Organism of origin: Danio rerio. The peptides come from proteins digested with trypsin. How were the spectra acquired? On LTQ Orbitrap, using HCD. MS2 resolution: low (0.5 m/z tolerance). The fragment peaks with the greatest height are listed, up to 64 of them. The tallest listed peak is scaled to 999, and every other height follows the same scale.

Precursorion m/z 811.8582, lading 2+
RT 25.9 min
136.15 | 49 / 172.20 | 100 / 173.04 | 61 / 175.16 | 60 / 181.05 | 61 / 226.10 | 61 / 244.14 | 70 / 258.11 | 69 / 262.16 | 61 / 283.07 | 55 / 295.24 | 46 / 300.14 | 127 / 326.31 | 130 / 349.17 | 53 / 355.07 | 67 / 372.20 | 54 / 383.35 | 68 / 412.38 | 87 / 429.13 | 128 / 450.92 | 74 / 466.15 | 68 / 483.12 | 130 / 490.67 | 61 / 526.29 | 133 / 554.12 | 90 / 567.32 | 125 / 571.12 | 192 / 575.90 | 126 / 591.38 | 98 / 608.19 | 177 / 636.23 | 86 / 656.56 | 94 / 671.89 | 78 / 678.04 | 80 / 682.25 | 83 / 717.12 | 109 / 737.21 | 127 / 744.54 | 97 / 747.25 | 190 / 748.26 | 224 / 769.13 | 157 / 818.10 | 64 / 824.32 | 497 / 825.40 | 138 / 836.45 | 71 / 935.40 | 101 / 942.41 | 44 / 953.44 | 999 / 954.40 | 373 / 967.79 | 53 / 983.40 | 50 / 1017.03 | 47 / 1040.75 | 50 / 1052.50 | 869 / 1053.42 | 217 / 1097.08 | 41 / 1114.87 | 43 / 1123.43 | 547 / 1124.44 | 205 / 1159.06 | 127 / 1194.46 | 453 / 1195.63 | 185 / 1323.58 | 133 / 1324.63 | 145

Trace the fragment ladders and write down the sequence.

The precursor sits at m/z 811.8582 with charge 2+, so the neutral mass is 1621.702 Da.

In the y series, reading runs from the C-terminus and begins at water plus a proton (19.018):
y1 175.16: +156.14 = R
y2 262.16: +87.00 = S
y 608.19: +346.03 = a gap (could be C(+57.02) + W, in either order)
y 737.21: +129.02 = E
y 824.32: +87.11 = S
y 953.44: +129.12 = E
y 1052.50: +99.06 = V
y 1123.43: +70.93 = A
y 1194.46: +71.03 = A
y 1323.58: +129.12 = E
Step from the last y ion to MH+: 299.13 = a gap (could be L/I + W, in either order)

The b series is read from the N-terminus and starts from a proton (1.007):
b 300.14: +299.13 = a gap (could be L/I + W, in either order)
b 429.13: +128.99 = E
b 571.12: +141.99 = possibly A + A

Combined: <299.13>EAAVESE<346.03>SR. These steps give only the mass of each gap.

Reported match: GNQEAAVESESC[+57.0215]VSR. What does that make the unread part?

The gap of 299.13 is GNQ, calculated 299.123.
The gap of 346.03 is SC[+57.0215]V, calculated 346.131.
The peptide's calculated mass is 1621.700 Da.

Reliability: almost certain, 99%
Ion assignments: y(1) (175.16), y(2)-H2O (244.14), y(2) (262.16), b(3)-NH3 (283.07), b(3) (300.14), b(4) (429.13), b(5)-NH3 (483.12), b(6)-NH3 (554.12), b(6) (571.12), y(5) (608.19), y(6) (737.21), y(7) (824.32), y(7) isotope (825.40), y(8)-H2O (935.40), y(8) (953.44), y(8) isotope (954.40), y(9) (1052.50), y(9) isotope (1053.42), y(10) (1123.43), y(10) isotope (1124.44), y(11) (1194.46), y(11) isotope (1195.63), y(12) (1323.58)